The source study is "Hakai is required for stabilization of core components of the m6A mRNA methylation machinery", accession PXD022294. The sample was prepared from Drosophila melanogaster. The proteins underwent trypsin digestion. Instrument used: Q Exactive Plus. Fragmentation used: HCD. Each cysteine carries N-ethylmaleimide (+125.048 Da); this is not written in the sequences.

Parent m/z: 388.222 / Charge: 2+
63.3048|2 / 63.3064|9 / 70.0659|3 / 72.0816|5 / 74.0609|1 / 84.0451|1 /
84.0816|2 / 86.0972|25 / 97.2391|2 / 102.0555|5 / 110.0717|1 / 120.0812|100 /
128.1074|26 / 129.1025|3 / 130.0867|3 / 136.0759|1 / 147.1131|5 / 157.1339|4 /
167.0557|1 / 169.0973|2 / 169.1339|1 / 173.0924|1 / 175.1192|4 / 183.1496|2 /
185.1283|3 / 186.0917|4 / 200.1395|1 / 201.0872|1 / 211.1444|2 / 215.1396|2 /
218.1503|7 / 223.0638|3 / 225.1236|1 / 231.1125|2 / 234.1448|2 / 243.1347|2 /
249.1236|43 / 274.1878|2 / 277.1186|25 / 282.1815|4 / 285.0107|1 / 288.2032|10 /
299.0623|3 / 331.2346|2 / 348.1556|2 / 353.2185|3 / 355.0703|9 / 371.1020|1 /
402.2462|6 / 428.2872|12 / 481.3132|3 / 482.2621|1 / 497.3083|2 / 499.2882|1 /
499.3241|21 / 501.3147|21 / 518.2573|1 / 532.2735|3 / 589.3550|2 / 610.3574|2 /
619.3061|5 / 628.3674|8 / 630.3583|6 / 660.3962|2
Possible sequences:
#1 FEAPLAK (prob. 0.99)
Modified residues: none
Formula: C37H58N8O10
Explained intensity: 66%
Cleavages seen: 6 of 6
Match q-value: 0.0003
Neutral mass: 774.429 Da
Order not fixed by the main ion series: none
Annotated peaks: immonium F (120.0812) | a2 (249.1236) | b2 (277.1186) | immonium L/I (86.0972) | y5 (499.3241) | y4 (428.2872) | y6 (628.3674) | y2 (218.1503) | immonium E (102.0555) | y1 (147.1131) | int(APL) (282.1815) | int(LA-CO) (157.1339) | y1-H2O (129.1025) | int(LA) (185.1283) | int(APLA) (353.2185) | immonium P (70.0659) | y1-NH3 (130.0867) | b3 (348.1556) | y6-H2O (610.3574) | int(AP) (169.0973) | immonium K-NH3 (84.0816) | y3 (331.2346) | int(PL) (211.1444) | int(PL-CO) (183.1496) | int(EA) (201.0872) | immonium E-H2O (84.0451) | int(EA-CO) (173.0924) | y2-H2O (200.1395)